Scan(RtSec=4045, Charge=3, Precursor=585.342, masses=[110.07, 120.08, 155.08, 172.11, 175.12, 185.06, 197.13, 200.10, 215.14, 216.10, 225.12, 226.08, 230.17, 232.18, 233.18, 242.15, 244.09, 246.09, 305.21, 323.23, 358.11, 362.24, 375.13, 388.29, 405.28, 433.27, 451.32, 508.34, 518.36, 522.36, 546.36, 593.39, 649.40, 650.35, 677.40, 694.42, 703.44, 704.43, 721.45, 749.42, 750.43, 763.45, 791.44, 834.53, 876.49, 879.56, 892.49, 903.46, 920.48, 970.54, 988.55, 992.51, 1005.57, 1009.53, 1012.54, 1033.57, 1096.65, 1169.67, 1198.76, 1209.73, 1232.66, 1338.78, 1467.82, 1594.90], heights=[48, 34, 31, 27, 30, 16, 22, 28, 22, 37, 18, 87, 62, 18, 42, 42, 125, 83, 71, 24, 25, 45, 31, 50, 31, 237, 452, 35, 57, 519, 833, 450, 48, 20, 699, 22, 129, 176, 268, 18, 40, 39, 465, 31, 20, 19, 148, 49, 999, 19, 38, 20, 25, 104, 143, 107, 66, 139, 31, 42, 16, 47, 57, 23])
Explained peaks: y1 +K(+304.21) 451.32 | y2 +A 522.36 | y3 +A 593.39 | y4 +Q 721.45 | y5 +I 834.53 | b1 +(+304.21)-G 362.24 | b2 +A 433.27 | b3 +L 546.36 | b4 +M 677.40 | b5 +N 791.44 | b6 +E 920.48 | b7 +I 1033.57 | b9 +QA 1232.66 | y4-H2O 703.44 | y4-NH3 704.43 | b6-NH3 903.46 | a2 405.28 | a3 518.36 | a4 649.40 | a5 763.45 | a6 892.49 | a7 1005.57 | int. QA-CO 172.11 | int. QA 200.10 | int. NE-CO 216.10 | int. NE-H2O 226.08 | int. IQ 242.15 | int. NE 244.09 | int. MN 246.09 | int. MNE 375.13 | intact tag 305.21
Ranking:
#1 (+304.21)-GALMNEIQAAK(+304.21) (99%)
Formula: C64[13C]14H134N16[15N]4O22S
Calculated monoisotopic mass: 1753.0053 Da
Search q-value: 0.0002
Precursor neutral mass: 1753.004 Da

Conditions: The sample was sourced from Rattus norvegicus. The sample: material: hippocampus; time: aged (70 weeks old at start); tmt mix: ethanol gavage and water gavage rats; fraction: 7. Peptides were produced with trypsin as the protease. Instrument = Q Exactive HF.